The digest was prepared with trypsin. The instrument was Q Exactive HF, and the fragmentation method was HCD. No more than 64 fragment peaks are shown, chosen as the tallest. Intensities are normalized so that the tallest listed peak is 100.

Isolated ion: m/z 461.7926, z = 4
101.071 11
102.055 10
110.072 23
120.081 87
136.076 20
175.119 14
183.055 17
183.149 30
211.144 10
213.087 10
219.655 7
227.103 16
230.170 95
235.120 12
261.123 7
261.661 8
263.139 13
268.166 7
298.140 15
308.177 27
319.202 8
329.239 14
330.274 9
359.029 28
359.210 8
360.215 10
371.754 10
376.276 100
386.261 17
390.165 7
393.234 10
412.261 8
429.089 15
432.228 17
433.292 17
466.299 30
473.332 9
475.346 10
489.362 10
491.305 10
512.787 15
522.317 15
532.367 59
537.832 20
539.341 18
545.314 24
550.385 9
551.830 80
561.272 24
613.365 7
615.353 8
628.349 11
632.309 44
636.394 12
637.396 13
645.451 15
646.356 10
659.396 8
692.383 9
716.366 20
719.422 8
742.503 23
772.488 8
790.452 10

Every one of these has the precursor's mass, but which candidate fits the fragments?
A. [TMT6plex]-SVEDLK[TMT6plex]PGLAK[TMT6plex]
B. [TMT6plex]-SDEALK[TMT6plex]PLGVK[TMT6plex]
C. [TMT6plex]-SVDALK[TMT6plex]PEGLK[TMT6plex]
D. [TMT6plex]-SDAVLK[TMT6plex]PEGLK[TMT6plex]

B, peptide [TMT6plex]-SDEALK[TMT6plex]PLGVK[TMT6plex]. Number of matched b and y ions: 2 for A, 11 for B, 3 for C and 4 for D.

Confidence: secure
Peak labels: y1 = 376.276; y2 = 475.346; y3 = 532.367; y4 = 645.451; y5 = 742.503; y5(2+) = 371.754; y6(2+) = 550.385; b2 = 432.228; b3 = 561.272; b4 = 632.309; b6(2+) = 551.830; internal-PLG = 268.166; E immonium = 102.055; cleaved tag = 230.170